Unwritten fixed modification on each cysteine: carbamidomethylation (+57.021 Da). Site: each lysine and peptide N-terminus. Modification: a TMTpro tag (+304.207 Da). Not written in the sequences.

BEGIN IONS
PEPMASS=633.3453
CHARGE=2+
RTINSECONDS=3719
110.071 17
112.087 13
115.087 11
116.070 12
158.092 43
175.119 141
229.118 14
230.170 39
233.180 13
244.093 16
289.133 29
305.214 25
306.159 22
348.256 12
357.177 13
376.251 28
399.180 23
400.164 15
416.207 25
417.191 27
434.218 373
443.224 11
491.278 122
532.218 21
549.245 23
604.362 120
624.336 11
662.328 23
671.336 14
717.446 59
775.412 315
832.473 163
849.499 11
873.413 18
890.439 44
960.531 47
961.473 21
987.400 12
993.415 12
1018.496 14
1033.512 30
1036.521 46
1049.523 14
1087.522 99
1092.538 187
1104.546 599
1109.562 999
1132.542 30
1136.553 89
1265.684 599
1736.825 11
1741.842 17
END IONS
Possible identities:
* ADILDQMR	99%
Modifications: only the fixed ones | Chemical formula: C47[13C]7H93N13[15N]2O17S | Bonds covered: 7 of 7 | Protein: Aspartoacylase (Aspa, Q9R1T5) | Residues: 188-195 | Organism: Rattus norvegicus | Residues the ladder does not order: none
Annotation:
* 112.087 = imm(R-NH3)
* 158.092 = y(1)-NH3
* 175.119 = y(1)
* 289.133 = y(2)-NH3
* 305.214 = whole tag
* 306.159 = y(2)
* 348.256 = a(1)
* 357.177 = LDQ internal
* 376.251 = b(1)
* 416.207 = y(3)-H2O
* 417.191 = y(3)-NH3
* 434.218 = y(3)
* 491.278 = b(2)
* 532.218 = y(4)-NH3
* 549.245 = y(4)
* 604.362 = b(3)
* 624.336 = precursor-H2O++
* 662.328 = y(5)
* 717.446 = b(4)
* 775.412 = y(6)
* 832.473 = b(5)
* 873.413 = y(7)-NH3
* 890.439 = y(7)
* 960.531 = b(6)
* 1265.684 = precursor

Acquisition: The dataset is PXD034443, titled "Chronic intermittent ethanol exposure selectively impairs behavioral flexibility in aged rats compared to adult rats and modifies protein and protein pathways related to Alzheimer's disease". Taxonomy: Rattus norvegicus. The proteins underwent trypsin digestion. Instrument of acquisition: Q Exactive HF.